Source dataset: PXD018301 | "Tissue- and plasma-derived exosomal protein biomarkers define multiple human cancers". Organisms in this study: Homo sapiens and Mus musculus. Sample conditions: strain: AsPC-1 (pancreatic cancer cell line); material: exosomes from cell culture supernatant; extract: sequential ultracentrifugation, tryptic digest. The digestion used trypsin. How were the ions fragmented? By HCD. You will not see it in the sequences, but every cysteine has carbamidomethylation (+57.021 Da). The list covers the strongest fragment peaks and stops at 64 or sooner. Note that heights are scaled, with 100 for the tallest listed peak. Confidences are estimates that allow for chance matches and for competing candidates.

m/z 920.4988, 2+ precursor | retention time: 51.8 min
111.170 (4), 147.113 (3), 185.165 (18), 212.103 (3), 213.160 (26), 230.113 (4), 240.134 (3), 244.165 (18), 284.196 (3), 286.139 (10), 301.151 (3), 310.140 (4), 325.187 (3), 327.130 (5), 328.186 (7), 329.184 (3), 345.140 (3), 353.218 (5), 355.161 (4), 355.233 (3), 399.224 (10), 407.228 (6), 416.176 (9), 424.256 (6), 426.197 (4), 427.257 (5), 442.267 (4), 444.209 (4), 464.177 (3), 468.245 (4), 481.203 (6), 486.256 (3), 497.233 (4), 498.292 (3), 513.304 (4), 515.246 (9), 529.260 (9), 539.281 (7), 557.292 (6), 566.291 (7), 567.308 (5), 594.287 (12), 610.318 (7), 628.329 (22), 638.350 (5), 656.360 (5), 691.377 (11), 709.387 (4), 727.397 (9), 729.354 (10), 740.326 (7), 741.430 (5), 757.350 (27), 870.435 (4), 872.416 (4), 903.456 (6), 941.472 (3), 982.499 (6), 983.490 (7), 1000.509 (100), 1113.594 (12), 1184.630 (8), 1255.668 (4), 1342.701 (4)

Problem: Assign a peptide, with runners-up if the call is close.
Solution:
1. VLVDASAALPPDGNLYPK 0.99

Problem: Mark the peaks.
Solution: 147.113 y1 | 244.165 y2 | 407.228 y3 | 691.377 y6 | 903.456 y8 | 1000.509 y9 | 1113.594 y10 | 1184.630 y11 | 1255.668 y12 | 1342.701 y13 | 213.160 b2 | 427.257 b4 | 498.292 b5 | 656.360 b7 | 727.397 b8 | 982.499 y9-H2O | 983.490 y9-NH3 | 567.308 b6-H2O | 638.350 b7-H2O | 709.387 b8-H2O | 185.165 a2 | 212.103 ASA-H2O internal | 230.113 ASA internal | 286.139 VDA internal | 301.151 ASAA internal | 310.140 PPD internal | 328.186 LVD internal | 345.140 DASA internal | 353.218 AALP internal | 399.224 LVDA internal | 481.203 PPDGN internal | 497.233 PDGNL internal | 594.287 PPDGNL internal

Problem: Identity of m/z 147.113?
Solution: The peak at m/z 147.113 is assigned to y1, which represents the last residue (K), charge 1+.

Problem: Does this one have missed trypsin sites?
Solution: It has none.